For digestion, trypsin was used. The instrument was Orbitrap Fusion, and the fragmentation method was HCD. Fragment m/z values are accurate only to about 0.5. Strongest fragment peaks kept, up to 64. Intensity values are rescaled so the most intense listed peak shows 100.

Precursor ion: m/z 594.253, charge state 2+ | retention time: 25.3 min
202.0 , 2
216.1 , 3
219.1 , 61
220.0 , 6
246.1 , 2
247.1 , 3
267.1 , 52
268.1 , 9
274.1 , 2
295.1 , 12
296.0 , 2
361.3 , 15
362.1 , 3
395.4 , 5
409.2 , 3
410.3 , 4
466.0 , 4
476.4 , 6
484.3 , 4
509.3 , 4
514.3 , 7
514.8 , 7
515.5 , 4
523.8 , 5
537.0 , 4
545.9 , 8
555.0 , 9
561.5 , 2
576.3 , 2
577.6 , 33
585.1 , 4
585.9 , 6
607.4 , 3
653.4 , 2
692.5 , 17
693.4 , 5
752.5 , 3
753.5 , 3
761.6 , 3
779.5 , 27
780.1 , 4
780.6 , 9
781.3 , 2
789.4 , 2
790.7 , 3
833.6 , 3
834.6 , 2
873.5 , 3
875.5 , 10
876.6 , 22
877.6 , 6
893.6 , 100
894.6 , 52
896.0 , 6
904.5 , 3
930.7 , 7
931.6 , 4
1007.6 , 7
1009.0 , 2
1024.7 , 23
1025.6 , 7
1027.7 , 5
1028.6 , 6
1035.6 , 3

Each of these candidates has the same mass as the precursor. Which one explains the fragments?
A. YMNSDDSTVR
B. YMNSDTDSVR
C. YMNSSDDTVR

B, which is YMNSDTDSVR.

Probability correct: 99%
Identified fragments: a2 267.1 | b2 295.1 | y3 361.3 | y3 isotope 362.1 | b3 409.2 | y4 476.4 | y5 577.6 | y6 692.5 | y6 isotope 693.4 | y7-18 761.6 | y7 779.5 | y8-18 875.5 | y8-17 876.6 | y8-17 isotope 877.6 | y8 893.6 | y8 isotope 894.6 | y9-17 1007.6 | y9 1024.7 | y9 isotope 1025.6